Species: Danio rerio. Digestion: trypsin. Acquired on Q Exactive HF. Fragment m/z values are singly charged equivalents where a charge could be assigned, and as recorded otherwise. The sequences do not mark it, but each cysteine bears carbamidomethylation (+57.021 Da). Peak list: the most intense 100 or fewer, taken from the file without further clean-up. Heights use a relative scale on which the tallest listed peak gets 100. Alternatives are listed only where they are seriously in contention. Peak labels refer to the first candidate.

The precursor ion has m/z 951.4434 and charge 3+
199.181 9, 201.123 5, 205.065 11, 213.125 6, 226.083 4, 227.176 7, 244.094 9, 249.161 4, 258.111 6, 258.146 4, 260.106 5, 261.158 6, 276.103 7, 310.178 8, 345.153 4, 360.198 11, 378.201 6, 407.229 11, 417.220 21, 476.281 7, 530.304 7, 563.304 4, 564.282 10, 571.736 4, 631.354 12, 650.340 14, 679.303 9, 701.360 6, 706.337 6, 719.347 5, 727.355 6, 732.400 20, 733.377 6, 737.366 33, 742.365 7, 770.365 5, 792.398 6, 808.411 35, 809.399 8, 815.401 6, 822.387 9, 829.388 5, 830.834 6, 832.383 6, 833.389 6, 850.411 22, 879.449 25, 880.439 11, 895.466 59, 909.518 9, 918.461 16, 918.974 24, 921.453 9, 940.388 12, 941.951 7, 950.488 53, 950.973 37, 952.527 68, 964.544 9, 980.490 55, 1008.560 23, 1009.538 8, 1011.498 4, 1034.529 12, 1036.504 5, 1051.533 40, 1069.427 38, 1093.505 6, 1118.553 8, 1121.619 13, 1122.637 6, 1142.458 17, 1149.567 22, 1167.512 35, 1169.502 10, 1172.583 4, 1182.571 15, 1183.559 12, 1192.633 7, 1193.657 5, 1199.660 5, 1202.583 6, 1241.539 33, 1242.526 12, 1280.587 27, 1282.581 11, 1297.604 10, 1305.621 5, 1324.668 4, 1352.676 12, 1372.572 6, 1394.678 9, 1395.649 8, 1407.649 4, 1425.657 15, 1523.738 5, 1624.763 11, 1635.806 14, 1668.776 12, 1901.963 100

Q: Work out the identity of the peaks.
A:
m/z 360.20: y3
m/z 417.22: y4
m/z 530.30: y5
m/z 631.35: y6
m/z 732.40: y7
m/z 895.47: y8
m/z 1008.56: y9
m/z 1121.62: y10
m/z 1142.46: b11
m/z 571.74: b11^2+
m/z 1241.54: b12
m/z 1372.57: b13
m/z 830.83: b15^2+
m/z 226.08: b4-18^2+
m/z 378.20: internal-LYT

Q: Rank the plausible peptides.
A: HDDTLSEESGAVMQCALLYTTIGGQR
Confidence: 99%

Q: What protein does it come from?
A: Protein transport protein Sec24D (sec24d, F1QRB4), residues 731 to 756.